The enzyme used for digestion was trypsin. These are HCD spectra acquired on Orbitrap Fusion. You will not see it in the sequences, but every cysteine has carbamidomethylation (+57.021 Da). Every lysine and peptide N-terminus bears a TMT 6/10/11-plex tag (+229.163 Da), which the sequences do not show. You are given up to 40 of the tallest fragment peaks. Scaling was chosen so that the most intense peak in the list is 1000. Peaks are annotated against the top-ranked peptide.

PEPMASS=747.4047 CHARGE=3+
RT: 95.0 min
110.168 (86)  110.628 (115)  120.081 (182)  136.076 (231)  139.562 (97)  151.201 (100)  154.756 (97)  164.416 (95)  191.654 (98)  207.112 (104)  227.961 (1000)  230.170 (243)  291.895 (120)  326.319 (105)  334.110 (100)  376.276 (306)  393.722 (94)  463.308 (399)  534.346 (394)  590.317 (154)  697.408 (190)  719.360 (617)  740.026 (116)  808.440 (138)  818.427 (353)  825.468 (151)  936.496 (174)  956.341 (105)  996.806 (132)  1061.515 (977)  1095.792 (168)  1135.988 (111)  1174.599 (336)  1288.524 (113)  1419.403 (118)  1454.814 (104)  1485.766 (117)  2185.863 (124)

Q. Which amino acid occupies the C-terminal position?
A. K, that is, lysine.

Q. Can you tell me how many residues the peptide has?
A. Residue count: 15.

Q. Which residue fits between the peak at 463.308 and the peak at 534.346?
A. gap=71.038; residue=alanine (A); residue mass=71.037

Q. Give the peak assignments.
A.
y1: 376.276
y2: 463.308
y3: 534.346
y4: 697.408
y5: 825.468
b3: 590.317
b4: 719.360
b5: 818.427
b7: 1061.515
b8: 1174.599
y5-NH3: 808.440
y6-NH3: 936.496
imm(Y): 136.076
intact tag: 230.170

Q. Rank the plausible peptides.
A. CLSEVQDLIQQYASK (99%)